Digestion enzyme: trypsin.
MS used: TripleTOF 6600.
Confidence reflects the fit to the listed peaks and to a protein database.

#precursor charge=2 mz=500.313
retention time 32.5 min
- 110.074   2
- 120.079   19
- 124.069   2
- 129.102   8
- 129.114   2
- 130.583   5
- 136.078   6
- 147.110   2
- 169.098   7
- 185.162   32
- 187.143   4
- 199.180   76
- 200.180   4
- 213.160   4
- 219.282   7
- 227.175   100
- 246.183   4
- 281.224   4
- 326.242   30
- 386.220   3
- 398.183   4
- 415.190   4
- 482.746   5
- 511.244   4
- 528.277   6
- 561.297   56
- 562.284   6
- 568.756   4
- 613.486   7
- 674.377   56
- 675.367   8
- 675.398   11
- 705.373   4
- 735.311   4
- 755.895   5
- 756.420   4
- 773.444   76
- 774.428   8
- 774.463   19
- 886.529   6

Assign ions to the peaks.
- y1 +K, 147.110
- y2 +V, 246.183
- y6, 561.297
- y7 +L, 674.377
- y8 +V, 773.444
- y9 +L, 886.529
- b2 +LL, 227.175
- b3 +V, 326.242
- y1-H2O, 129.102
- y8-NH3, 756.420
- a2, 199.180
- internal-LV-CO, 185.162
- internal-LV, 213.160
- a2 isotope, 200.180

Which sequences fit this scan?
LLVLGSGNVK
How sure: confident